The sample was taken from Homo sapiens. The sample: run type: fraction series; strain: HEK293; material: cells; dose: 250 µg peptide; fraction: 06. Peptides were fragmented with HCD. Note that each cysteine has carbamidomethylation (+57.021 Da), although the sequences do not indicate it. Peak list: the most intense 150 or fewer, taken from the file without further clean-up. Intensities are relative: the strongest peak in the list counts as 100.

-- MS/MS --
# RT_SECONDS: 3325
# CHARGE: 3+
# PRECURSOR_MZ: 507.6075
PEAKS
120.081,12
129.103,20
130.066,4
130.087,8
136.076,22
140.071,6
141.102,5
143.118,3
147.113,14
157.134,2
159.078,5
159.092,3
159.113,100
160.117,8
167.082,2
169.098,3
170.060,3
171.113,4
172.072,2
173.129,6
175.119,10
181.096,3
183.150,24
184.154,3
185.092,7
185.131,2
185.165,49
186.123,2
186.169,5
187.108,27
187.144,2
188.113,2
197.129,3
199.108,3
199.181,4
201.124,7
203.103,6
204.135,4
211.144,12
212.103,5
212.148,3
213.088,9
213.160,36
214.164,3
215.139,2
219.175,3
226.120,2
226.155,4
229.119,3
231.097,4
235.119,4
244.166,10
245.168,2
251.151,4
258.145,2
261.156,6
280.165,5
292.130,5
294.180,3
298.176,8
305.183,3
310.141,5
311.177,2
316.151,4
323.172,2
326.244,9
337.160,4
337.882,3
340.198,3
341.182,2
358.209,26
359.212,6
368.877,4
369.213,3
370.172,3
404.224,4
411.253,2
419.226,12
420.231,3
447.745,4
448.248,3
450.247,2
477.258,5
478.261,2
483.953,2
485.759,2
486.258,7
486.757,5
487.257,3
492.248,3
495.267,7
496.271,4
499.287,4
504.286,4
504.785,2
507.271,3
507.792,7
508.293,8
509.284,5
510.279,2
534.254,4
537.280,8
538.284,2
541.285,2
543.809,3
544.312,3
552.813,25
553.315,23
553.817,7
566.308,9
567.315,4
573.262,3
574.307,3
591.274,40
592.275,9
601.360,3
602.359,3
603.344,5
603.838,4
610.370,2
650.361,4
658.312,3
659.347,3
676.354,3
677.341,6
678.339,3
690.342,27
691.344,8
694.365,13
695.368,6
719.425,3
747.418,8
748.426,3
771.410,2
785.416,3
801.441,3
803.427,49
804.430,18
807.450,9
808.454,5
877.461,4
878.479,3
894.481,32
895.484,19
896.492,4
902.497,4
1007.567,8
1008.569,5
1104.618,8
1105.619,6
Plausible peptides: {"SVETPLSIQAHPNK": "99%"}
Modifications: none | Chemical formula: C66H109N19O22 | Bond coverage: 12 of 13 | Organism: Homo sapiens | Precursor neutral mass: 1519.801 Da
Annotation:
| m/z | ion |
|---|---|
| 129.103 | y1-H2O+ |
| 130.087 | y1-NH3+ |
| 147.113 | y1+ |
| 159.113 | a2+ |
| 160.117 | a2+ 13C |
| 169.098 | b2-H2O+ |
| 187.108 | b2+ |
| 188.113 | b2+ 13C |
| 261.156 | y2+ |
| 280.165 | PLS-H2O internal |
| 298.176 | PLS internal |
| 316.151 | b3+ |
| 337.160 | QAH internal |
| 340.198 | y3-H2O+ |
| 341.182 | y3-NH3+ |
| 358.209 | y3+ |
| 359.212 | y3+ 13C |
| 404.224 | y7++ |
| 447.745 | y8++ |
| 448.248 | y8++ 13C |
| 450.247 | IQAH internal |
| 477.258 | y4-H2O+ |
| 478.261 | y4-H2O+ 13C |
| 495.267 | y4+ |
| 496.271 | y4+ 13C |
| 504.286 | y9++ |
| 504.785 | y9++ 13C |
| 543.809 | y10-H2O++ |
| 544.312 | y10-H2O++ 13C |
| 552.813 | y10++ |
| 553.315 | y10++ 13C |
| 553.817 | y10++ 13C2 |
| 566.308 | y5+ |
| 567.315 | y5+ 13C |
| 659.347 | y12-NH3++ |
| 677.341 | y6-NH3+ |
| 678.339 | y6-NH3+ 13C |
| 694.365 | y6+ |
| 695.368 | y6+ 13C |
| 807.450 | y7+ |
| 808.454 | y7+ 13C |
| 877.461 | y8-NH3+ |
| 894.481 | y8+ |
| 895.484 | y8+ 13C |
| 896.492 | y8+ 13C2 |
| 1007.567 | y9+ |
| 1008.569 | y9+ 13C |
| 1104.618 | y10+ |
| 1105.619 | y10+ 13C |